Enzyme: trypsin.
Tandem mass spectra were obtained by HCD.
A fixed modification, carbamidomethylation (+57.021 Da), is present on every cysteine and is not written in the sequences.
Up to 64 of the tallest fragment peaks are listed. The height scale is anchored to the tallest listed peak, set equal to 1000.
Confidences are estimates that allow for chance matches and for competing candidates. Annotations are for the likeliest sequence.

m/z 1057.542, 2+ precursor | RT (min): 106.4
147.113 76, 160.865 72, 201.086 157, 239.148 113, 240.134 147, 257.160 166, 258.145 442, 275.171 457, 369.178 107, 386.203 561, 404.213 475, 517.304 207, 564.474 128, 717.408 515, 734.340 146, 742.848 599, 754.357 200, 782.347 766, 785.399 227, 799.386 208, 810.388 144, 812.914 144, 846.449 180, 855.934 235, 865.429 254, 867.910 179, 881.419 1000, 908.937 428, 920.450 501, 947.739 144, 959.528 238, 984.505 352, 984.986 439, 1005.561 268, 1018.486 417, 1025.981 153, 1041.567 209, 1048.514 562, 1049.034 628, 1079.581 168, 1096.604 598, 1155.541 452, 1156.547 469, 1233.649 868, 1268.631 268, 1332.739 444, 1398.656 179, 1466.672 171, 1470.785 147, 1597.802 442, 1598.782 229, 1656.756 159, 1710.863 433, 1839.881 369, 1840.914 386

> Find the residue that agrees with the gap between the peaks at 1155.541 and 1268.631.
Delta = 113.090; match: leucine or isoleucine (L/I) (residue mass 113.084).

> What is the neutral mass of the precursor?
The neutral mass is 2113.069 Da, from (m/z − 1.00728) × 2.

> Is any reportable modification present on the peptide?
The answer is no.

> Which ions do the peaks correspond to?
mz,ion
147.113,y1 +K
275.171,y2 +Q
404.213,y3 +E
517.304,y4 +L
717.408,y6 +SL
846.449,y7 +E
959.528,y8 +L
1096.604,y9 +H
1233.649,y10 +H
1332.739,y11 +V
865.429,y14++ +EMH
782.347,b7
881.419,b8 +V
1018.486,b9 +H
1155.541,b10 +H
1268.631,b11 +L
742.848,b13++ +ES
1597.802,b14 +L
799.386,b14++
1710.863,b15 +L
855.934,b15++
1839.881,b16 +E
920.450,b16++
984.505,b17++ +Q
257.160,y2-H2O
258.145,y2-NH3
386.203,y3-H2O
1079.581,y9-NH3
1466.672,b13-H2O
754.357,a7
1048.514,parent-H2O++
1049.034,parent-NH3++
201.086,int AE
1156.547,b10 iso1

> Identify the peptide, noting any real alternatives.
LAEAEMHVHHLESLLEQK
Conf.: 99%

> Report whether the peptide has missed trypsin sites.
The peptide contains none.

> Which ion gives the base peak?
m/z 881.419, ion b8, the first 8 residues (LAEAEMHV), charge 1+.

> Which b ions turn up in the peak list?
b7, b8, b9, b10, b11, b13, b14, b15, b16 and b17.